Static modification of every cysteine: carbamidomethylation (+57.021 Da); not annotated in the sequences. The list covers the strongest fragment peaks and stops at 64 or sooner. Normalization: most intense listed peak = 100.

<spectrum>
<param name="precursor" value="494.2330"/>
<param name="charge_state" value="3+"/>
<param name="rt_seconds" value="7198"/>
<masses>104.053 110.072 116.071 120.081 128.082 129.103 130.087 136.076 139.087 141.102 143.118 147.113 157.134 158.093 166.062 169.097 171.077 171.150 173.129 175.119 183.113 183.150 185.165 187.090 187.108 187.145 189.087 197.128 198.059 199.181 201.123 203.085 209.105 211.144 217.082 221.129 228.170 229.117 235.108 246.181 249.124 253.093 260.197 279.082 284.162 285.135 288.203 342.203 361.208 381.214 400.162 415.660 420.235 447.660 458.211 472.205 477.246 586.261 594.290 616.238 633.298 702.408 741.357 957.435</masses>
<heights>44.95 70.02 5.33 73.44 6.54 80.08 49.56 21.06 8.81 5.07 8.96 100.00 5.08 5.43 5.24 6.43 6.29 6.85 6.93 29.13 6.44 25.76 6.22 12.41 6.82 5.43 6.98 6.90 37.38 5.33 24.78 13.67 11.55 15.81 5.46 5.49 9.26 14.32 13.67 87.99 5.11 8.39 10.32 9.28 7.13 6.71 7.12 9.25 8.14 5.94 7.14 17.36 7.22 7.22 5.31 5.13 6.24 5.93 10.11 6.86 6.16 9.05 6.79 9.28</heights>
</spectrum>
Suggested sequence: M(+15.99)MSEFHDLLDVK
Probability correct: 50%
Alternatives: MM(+15.99)SEFHDLLDVK [45%]
The peaks do not settle the modification site.
Taxon: Caenorhabditis elegans | Measured neutral mass: 1479.677 Da
Peaks accounted for, assuming the first:
ion	m/z
y1	147.11
y2	246.18
y1-H2O	129.10
F immonium	120.08
H immonium	110.07
y1-NH3	130.09
M immonium	104.05
int(DL-CO)	201.12
int(DL)	229.12
b2	279.08
y2-H2O	228.17
int(DLL)	342.20
y6	702.41
int(HD)	253.09
y3	361.21
y7^2	420.24
b7^2	447.66
int(FHD)	400.16
int(SE-CO)	189.09
int(FH)	285.14
int(SE)	217.08

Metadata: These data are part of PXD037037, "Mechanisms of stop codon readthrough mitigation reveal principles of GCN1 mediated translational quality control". The study covers Caenorhabditis elegans and Homo sapiens. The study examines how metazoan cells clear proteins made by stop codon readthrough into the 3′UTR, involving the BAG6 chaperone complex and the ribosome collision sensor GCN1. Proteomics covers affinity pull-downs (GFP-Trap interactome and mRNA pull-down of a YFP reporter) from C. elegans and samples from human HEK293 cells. Worm lysates were used for GFP-Trap or UV-crosslinked biotinylated-probe mRNA pull-down. Bound proteins were digested on-bead with the iST kit (trypsin) and measured label-free on a Q Exactive HF. The digest was prepared with trypsin. Run on Q Exactive HF, fragmented with HCD.